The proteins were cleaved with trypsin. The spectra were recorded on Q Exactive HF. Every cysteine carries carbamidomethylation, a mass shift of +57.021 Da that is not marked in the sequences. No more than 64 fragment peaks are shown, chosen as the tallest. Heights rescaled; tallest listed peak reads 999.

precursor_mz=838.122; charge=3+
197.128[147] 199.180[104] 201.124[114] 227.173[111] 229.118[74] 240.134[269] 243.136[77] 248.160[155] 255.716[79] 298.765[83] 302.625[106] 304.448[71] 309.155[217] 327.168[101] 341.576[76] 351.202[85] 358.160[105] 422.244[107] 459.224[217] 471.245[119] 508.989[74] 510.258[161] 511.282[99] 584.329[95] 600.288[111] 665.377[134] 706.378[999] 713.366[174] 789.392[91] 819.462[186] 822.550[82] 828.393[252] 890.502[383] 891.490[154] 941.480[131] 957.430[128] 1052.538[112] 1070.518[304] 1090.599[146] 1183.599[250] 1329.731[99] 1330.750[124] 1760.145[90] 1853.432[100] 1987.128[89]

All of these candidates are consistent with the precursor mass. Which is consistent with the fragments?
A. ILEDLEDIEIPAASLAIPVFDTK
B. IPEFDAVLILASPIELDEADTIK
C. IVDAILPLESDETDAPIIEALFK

The answer is A.

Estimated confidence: high, 99%
Peak labels: 248.160 y2; 510.258 y4; 706.378 y6; 819.462 y7; 890.502 y8; 1090.599 y10; 1329.731 y13; 665.377 y13^2; 227.173 b2; 471.245 b4; 584.329 b5; 713.366 b6; 828.393 b7; 941.480 b8; 1070.518 b9; 1183.599 b10; 891.490 y17-H2O^2; 199.180 a2; 197.128 internal PV; 201.124 internal SL; 229.118 internal DL; 240.134 internal PAA; 243.136 internal LE; 327.168 internal PAAS; 358.160 internal LED; 459.224 internal PVFD